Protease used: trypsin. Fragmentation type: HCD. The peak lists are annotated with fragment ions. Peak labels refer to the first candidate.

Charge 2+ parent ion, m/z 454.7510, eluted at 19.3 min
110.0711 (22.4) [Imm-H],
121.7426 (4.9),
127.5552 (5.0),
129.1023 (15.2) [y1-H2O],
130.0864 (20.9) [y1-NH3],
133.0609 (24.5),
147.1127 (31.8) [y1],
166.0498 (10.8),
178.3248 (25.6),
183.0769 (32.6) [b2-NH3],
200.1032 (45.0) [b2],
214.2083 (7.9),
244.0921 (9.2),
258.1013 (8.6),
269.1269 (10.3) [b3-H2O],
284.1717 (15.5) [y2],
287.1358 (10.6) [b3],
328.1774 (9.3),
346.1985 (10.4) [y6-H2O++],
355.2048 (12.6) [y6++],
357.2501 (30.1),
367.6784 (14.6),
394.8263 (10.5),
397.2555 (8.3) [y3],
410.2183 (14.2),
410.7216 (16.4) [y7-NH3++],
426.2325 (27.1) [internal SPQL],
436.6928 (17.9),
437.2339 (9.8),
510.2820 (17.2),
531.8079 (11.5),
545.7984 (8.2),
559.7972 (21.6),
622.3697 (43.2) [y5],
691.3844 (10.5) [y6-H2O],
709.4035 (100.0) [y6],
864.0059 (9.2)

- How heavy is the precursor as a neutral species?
  It comes to 907.487 Da, via (m/z − 1.00728) × 2.

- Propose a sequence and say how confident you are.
  1. AQSPQLHK	99%